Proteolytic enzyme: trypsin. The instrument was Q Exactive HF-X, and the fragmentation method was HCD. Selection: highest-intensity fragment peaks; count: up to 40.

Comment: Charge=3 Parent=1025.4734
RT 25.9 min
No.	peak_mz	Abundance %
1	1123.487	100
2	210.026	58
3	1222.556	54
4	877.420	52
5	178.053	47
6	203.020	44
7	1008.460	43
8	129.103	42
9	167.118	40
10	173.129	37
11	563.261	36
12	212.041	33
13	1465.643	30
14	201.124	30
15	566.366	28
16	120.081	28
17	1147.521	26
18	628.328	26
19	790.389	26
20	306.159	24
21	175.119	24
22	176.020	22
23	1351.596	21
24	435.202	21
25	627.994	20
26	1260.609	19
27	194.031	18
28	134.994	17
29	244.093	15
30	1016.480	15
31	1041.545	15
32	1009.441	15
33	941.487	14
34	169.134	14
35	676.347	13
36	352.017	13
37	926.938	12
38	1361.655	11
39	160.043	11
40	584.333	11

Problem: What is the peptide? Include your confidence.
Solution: LKEAQNTC[Carbamidomethyl]AMLTTFNEVDMSNIQEMR, probability 98%

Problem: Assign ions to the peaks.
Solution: 120.081 imm. F; 175.119 y1; 244.093 NE internal; 306.159 y2; 435.202 y3; 563.261 y4; 676.347 y5; 790.389 y6; 877.420 y7; 926.938 b16^2+; 1008.460 y8; 1016.480 b9; 1123.487 y9; 1147.521 b10; 1222.556 y10; 1260.609 b11; 1351.596 y11; 1361.655 b12; 1465.643 y12

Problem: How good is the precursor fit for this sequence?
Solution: The calculated m/z is 1025.4732, so the error is +0.2 ppm.

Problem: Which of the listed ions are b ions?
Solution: b9, b10, b11, b12 and b16.

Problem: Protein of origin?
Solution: Dihydrolipoyllysine-residue succinyltransferase component of 2-oxoglutarate dehydrogenase complex, mitochondrial (Dlst, Q9D2G2), residues 239 to 264.

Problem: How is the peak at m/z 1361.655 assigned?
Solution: The ion at m/z 1361.655 is b12, corresponding to the first 12 residues (LKEAQNTCAMLT), charge 1+.